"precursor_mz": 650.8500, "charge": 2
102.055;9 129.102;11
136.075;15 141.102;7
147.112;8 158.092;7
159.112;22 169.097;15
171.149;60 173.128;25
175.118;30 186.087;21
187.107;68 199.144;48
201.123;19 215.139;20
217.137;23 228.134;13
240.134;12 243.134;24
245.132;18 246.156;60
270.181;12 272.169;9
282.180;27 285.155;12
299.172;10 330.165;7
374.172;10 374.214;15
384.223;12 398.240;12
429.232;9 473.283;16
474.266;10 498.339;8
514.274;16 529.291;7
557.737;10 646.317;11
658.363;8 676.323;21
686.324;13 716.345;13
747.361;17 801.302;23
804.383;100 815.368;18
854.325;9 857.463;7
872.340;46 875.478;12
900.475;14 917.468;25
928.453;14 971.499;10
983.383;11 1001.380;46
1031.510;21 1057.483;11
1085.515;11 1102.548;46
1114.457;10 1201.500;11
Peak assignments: 158.092 [y1-NH3], 171.149 [a2], 175.118 [y1], 199.144 [b2], 246.156 [y2], 270.181 [b3], 285.155 [internal-VAN], 299.172 [internal-ANL], 384.223 [b4], 398.240 [internal-VANL], 474.266 [y4], 676.323 [y6], 747.361 [y7], 804.383 [y8], 917.468 [y9], 1031.510 [y10], 1085.515 [y11-NH3], 1102.548 [y11]
Best match: VVANLGASDIDAR
Confidence: 0.90
Next best: none close
Mods: none
Chemical formula: C54H93N17O20
Error: +5.5 ppm
Intensity explained: 41%
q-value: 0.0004
Precursor neutral mass: 1299.685 Da

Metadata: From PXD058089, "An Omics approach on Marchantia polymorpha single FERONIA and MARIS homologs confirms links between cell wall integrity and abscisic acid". Source organism: Marchantia polymorpha. Peptides were produced with trypsin as the protease. The peptide ions were fragmented by HCD; the mass spectrometer was Q Exactive Plus.